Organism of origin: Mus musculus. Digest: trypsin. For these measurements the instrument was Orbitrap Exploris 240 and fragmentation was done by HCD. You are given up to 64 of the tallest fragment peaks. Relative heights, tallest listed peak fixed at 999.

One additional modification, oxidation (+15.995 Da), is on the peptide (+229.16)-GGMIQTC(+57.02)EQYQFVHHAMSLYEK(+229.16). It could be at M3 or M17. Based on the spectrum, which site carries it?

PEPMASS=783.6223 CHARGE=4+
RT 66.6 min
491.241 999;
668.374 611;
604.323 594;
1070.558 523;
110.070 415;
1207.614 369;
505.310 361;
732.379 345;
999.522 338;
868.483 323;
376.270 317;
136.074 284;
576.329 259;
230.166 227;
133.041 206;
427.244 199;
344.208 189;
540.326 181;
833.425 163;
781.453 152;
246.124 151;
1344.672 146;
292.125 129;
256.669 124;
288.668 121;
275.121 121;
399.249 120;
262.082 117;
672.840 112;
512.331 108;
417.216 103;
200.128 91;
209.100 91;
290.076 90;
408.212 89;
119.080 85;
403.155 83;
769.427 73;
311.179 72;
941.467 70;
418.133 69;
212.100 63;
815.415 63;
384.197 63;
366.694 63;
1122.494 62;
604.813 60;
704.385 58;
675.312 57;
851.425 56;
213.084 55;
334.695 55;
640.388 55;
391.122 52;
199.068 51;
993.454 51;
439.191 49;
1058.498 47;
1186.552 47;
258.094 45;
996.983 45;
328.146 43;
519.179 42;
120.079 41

Ion evidence (b3 at 491.241, b4 at 604.323 and y7 at 1070.558) fits M3, not M17. The answer is M3, corresponding to (+229.16)-GGM(+15.99)IQTC(+57.02)EQYQFVHHAMSLYEK(+229.16).

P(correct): 99%
Matched peaks: 491.241 b3 | 668.374 y3 | 604.323 b4 | 1070.558 y7 | 110.070 Imm-H | 1207.614 y8 | 505.310 y2 | 732.379 b5 | 999.522 y6 | 868.483 y5 | 376.270 y1 | 136.074 Imm-Y | 576.329 a4 | 230.166 intact tag | 133.041 Imm-C(cam) | 427.244 b3-CH4SO | 344.208 b2 | 540.326 b4-CH4SO | 833.425 b6 | 781.453 y4 | 1344.672 y9 | 292.125 int QY | 275.121 int HH | 262.082 int TC(+57.02) | 672.840 y9 2+ | 209.100 int HA | 290.076 int C(+57.02)E | 769.427 b6-CH4SO | 941.467 y13 2+ | 418.133 int C(+57.02)EQ | 815.415 b6-H2O | 384.197 int FVH | 1122.494 b8 | 704.385 a5 | 851.425 y12-NH3 2+ | 391.122 int TC(+57.02)E | 993.454 b7 | 439.191 int YQF | 1058.498 b8-CH4SO | 1186.552 b9-CH4SO | 996.983 y14-NH3 2+ | 519.179 int QTC(+57.02)E | 120.079 Imm-F